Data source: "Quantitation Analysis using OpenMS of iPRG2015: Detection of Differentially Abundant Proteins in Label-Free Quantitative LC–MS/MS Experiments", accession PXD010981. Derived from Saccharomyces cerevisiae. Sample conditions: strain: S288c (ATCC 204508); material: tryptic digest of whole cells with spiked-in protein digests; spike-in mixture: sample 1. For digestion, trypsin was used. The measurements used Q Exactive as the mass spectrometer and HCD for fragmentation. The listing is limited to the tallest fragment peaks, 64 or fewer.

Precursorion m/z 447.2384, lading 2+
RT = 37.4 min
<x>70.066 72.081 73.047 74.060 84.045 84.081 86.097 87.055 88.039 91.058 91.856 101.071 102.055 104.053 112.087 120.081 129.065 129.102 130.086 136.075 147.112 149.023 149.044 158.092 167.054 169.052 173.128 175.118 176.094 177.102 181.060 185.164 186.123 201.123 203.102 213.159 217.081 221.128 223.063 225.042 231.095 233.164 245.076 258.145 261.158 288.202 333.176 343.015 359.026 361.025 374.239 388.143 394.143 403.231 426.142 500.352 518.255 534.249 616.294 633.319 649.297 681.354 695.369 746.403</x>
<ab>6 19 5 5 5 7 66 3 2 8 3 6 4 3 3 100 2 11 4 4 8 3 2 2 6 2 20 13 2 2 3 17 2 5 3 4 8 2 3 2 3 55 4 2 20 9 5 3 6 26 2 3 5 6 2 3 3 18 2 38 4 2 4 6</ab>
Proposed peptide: FLVSNGEK
ID confidence: 0.98
Calculated monoisotopic mass: 892.4654 Da | Error: -3.6 ppm | Cleavages seen: 5 of 7 | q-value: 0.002 | Protein match: 2-methoxy-6-polyprenyl-1,4-benzoquinol methylase, mitochondrial (COQ5, P49017) | Taxon: Saccharomyces cerevisiae | Measured neutral mass: 892.462 Da | Residues the ladder does not order: S4-N5, G6-E7
Ion assignments: 120.081 is imm F, 86.097 is imm L/I, 233.164 is a2, 633.319 is y6, 261.158 is b2, 72.081 is imm V, 534.249 is y5, 185.164 is internal LV-CO, 129.102 is y1-H2O, 147.112 is y1, 84.081 is imm K-NH3, 746.403 is y7, 333.176 is y3, 84.045 is imm E-H2O, 102.055 is imm E, 130.086 is y1-NH3, 213.159 is internal LV, 87.055 is imm N, 388.143 is internal SNGE, 616.294 is y6-NH3, 258.145 is y2-H2O